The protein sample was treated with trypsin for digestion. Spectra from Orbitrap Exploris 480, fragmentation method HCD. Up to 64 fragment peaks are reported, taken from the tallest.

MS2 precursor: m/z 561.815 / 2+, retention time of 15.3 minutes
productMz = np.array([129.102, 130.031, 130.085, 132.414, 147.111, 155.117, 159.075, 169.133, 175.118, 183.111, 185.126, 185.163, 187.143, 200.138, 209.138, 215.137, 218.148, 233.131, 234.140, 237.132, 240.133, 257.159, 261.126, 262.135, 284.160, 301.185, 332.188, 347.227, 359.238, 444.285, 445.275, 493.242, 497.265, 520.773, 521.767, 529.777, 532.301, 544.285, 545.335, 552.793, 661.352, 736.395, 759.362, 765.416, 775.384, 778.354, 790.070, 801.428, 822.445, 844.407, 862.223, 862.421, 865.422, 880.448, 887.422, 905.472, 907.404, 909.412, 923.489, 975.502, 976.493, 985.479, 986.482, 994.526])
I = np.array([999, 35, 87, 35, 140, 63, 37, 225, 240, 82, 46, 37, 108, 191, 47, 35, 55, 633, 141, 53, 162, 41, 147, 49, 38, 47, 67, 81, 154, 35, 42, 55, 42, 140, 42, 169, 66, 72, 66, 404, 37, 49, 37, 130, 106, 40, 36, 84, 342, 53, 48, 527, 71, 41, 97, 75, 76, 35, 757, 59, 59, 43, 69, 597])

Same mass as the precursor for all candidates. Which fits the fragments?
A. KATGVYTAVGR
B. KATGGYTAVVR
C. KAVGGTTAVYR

B, which is KATGGYTAVVR.

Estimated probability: 99%
Peak identities: 175.118 (y1), 183.111 (b2-17), 200.138 (b2), 257.159 (y2-17), 284.160 (b3-17), 301.185 (b3), 444.285 (y4), 545.335 (y5), 765.416 (y7), 822.445 (y8), 905.472 (y9-18), 923.489 (y9), 994.526 (y10)